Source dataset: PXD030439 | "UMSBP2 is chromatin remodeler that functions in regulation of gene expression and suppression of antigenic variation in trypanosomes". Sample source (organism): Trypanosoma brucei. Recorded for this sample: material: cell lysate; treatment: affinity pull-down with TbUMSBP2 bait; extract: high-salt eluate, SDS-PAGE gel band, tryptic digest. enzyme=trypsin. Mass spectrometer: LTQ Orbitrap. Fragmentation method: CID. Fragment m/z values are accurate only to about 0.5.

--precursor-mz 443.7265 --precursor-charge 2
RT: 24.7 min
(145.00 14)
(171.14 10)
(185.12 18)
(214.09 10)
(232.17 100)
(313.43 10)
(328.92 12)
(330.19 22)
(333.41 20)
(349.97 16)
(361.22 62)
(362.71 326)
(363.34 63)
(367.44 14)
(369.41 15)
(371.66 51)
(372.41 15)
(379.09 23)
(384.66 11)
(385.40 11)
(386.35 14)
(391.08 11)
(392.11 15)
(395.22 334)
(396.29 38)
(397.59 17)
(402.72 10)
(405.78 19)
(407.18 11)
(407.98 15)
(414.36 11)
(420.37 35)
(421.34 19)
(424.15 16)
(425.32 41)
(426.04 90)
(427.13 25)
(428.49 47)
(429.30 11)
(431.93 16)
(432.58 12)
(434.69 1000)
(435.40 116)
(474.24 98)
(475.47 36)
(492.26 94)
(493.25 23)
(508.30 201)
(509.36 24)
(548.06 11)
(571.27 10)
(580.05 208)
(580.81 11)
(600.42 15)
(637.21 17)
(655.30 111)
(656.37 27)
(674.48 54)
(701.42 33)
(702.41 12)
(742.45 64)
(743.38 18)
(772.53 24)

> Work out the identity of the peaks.
* 232.17 = y2 or b3
* 361.22 = b4-H2O
* 362.71 = y6-H2O++
* 371.66 = y6++
* 379.09 = b4
* 395.22 = y3
* 396.29 = y3 isotope
* 434.69 = parent-H2O++
* 474.24 = b5-H2O
* 492.26 = b5
* 493.25 = b5 isotope
* 508.30 = y4
* 509.36 = y4 isotope
* 655.30 = b6 or y5
* 742.45 = y6
* 743.38 = y6 isotope

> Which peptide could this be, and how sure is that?
SGSFLYGR
Posterior probability: 98%

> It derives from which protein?
Elongation factor 1 gamma, putative (Tb11.01.4750, Q382L7), residues 210 to 217; number of other genes with the same peptide: 1.

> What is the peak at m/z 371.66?
For m/z 371.66, the assignment is y6++: the last 6 residues (SFLYGR), charge 2+.